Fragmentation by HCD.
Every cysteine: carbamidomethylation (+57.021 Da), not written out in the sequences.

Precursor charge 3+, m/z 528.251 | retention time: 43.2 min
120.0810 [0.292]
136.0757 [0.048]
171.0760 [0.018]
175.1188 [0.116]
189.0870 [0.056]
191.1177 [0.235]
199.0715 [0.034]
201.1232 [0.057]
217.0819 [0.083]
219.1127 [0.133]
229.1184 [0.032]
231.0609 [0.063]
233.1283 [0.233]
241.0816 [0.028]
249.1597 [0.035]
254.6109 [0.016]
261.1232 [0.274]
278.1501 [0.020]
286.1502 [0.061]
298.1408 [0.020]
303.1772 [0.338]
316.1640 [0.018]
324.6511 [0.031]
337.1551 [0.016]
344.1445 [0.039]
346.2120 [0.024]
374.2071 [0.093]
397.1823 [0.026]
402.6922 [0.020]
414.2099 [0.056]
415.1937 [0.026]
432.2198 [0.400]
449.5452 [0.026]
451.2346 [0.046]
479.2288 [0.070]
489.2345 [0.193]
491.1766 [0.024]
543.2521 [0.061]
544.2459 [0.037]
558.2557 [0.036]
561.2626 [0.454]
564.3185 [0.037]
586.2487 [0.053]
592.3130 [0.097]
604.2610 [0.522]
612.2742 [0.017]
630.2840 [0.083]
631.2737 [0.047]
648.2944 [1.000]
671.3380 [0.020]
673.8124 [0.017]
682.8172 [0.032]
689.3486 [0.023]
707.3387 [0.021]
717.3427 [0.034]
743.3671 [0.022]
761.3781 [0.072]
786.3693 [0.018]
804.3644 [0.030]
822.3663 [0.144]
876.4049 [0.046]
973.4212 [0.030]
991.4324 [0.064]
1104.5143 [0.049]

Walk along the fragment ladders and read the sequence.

Charge 3+ and m/z 528.251 put the neutral mass of the precursor at 1581.731 Da.

y ions in order from the C-terminus, measured from water plus a proton (19.018):
y1 175.1188: +156.1010 = R
y2 303.1772: +128.0584 = Q
y3 432.2198: +129.0426 = E
y4 561.2626: +129.0428 = E
y5 648.2944: +87.0318 = S
y6 761.3781: +113.0837 = L/I
y7 876.4049: +115.0268 = D
y8 991.4324: +115.0275 = D
y9 1104.5143: +113.0819 = L/I
Final y -> MH+: 478.22 = a gap, not read here

b series, reading in from the N-terminus, initial value a proton (1.007):
b2 219.1127: +218.1054 = possibly A + F
b3 316.1640: +97.0513 = P
b4 479.2288: +163.0648 = Y
b5 592.3130: +113.0842 = L/I
b6 707.3387: +115.0257 = D
b7 822.3663: +115.0276 = D

Together the steps give {218.1054}PYLDDLSEEQR, with each open stretch written as its mass. L is written for L/I.

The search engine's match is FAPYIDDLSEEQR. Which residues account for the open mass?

218.1054: FA, 218.106 by calculation
Whole peptide: calculated 1581.731 Da, measured 1581.731.

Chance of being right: 99%
Assignments:
175.1188: y1
303.1772: y2
432.2198: y3
561.2626: y4
648.2944: y5
324.6511: y5++
761.3781: y6
876.4049: y7
991.4324: y8
1104.5143: y9
682.8172: y11++
219.1127: b2
316.1640: b3
479.2288: b4
592.3130: b5
707.3387: b6
822.3663: b7
286.1502: y2-NH3
414.2099: y3-H2O
415.1937: y3-NH3
543.2521: y4-H2O
630.2840: y5-H2O
631.2737: y5-NH3
743.3671: y6-H2O
973.4212: y8-H2O
673.8124: y11-H2O++
191.1177: a2
451.2346: a4
564.3185: a5
189.0870: int(SE-CO)
199.0715: int(SE-H2O)
201.1232: int(LS)
217.0819: int(SE)
229.1184: int(ID)
231.0609: int(DD)
233.1283: int(PY-CO)
261.1232: int(PY)
344.1445: int(IDD)
374.2071: int(PYI)
489.2345: int(PYID)
604.2610: int(PYIDD)
717.3427: int(PYIDDL)
120.0810: imm. F
136.0757: imm. Y